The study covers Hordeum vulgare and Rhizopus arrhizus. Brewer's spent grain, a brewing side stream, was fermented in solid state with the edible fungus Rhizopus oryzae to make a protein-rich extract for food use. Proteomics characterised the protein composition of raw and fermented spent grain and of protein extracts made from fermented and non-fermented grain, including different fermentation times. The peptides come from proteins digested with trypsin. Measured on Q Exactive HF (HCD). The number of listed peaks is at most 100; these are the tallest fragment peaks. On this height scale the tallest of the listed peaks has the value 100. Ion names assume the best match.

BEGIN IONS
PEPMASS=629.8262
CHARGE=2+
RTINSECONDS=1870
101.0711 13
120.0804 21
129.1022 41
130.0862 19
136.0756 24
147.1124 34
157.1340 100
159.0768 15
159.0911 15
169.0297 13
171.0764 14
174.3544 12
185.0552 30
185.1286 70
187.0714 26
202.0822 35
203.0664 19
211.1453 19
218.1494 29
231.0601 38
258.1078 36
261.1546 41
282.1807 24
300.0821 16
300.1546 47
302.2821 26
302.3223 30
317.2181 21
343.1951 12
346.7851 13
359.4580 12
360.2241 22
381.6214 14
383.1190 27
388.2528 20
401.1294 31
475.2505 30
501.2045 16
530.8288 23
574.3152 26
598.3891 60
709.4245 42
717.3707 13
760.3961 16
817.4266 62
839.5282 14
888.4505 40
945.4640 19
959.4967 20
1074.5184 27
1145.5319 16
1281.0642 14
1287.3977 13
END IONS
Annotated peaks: 157.1340: a2 | 185.1286: b2 | 817.4266: y7 | 300.1546: b3 | 129.1022: y1-H2O | 261.1546: y2 | 888.4505: y8 | 258.1078: ADA internal | 147.1124: y1 | 475.2505: y4 | 1074.5184: y10 | 187.0714: AD internal | 574.3152: y5 | 360.2241: y3 | 959.4967: y9 | 130.0862: y1-NH3 | 760.3961: y6 | 159.0911: W immonium | 159.0768: AD-CO internal | 343.1951: y3-NH3
Likeliest peptide: LADAAGWVDVNK (very high, 99%)
Modified residues: none
Theoretical neutral mass: 1257.6354 Da
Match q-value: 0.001
Order not shown by the fragments: L1-A2